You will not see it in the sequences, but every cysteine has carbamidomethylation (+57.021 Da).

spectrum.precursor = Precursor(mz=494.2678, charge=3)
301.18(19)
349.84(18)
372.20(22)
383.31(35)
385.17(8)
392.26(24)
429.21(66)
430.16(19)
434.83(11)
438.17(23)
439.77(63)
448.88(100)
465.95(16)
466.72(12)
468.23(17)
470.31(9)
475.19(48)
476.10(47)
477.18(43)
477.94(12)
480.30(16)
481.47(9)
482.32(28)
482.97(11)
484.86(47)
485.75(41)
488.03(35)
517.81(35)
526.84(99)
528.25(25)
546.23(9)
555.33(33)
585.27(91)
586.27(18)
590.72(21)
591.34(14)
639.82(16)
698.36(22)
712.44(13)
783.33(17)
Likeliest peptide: HTFPQTAIGVGAPGK, 99%
Formula: C67H105N19O19; Mass error: -1.2 ppm; Bonds covered: 8 of 14; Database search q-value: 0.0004; Specificity: one end was not made by the enzyme; Stretches of unproven order: H1-T6, G14-K15
Labelled peaks: 448.88 b(8)²⁺, 526.84 b(10)²⁺, 585.27 y(7), 429.21 y(5), 383.31 b(7)-H2O²⁺, 555.33 b(11)²⁺, 528.25 y(6), 392.26 b(7)²⁺, 372.20 y(4), 698.36 y(8), 590.72 b(12)²⁺, 430.16 y(5) M+1, 301.18 y(3), 586.27 y(7) M+1, 349.84 y(8)²⁺, 783.33 b(7), 468.23 b(9)-H2O²⁺, 639.82 b(13)²⁺, 712.44 b(6), 546.23 b(11)-H2O²⁺, 385.17 y(9)²⁺

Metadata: Acquisition details: instrument Orbitrap Fusion ETD, fragmentation CID. Fragment m/z values are accurate only to about 0.5. Material: synthetic peptides.